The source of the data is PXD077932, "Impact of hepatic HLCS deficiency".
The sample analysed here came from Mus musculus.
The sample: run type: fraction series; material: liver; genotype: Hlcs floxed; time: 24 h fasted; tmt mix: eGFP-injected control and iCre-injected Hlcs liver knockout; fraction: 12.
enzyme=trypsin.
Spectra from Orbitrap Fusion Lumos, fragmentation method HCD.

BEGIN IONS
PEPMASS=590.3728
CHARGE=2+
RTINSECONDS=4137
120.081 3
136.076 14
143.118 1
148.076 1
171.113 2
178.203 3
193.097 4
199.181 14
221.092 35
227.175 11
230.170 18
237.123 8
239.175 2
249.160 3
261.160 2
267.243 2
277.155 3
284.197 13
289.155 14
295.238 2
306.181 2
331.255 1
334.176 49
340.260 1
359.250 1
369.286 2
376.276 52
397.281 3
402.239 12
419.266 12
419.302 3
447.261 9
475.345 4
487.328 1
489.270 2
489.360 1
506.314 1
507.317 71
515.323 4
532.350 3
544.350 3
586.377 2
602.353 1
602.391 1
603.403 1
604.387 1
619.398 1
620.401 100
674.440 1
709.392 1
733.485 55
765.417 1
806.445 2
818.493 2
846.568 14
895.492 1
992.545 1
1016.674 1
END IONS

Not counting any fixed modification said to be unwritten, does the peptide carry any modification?
Affirmative: a TMT 6/10/11-plex tag on K8.

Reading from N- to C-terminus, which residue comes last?
Lysine, symbol K.

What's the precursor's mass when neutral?
Mass (neutral) 1178.731 Da, computed as (m/z − 1.00728) × 2.

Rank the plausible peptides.
YGLLILMK[+229.1629]
Confidence: very strong
Competing matches: none in contention

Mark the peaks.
{"136.08": "imm Y", "143.12": "internal GL-CO", "171.11": "internal GL", "193.10": "a2+", "199.18": "internal LL-CO", "221.09": "b2+", "227.18": "internal LL", "230.17": "whole tag", "284.20": "internal GLL", "306.18": "a3+", "334.18": "b3+", "340.26": "internal LLI", "359.25": "y1-NH3+", "376.28": "y1+", "397.28": "internal GLLI", "419.27": "a4+", "447.26": "b4+", "507.32": "y2+", "602.39": "y3-H2O+", "620.40": "y3+", "733.49": "y4+", "846.57": "y5+", "1016.67": "y7+"}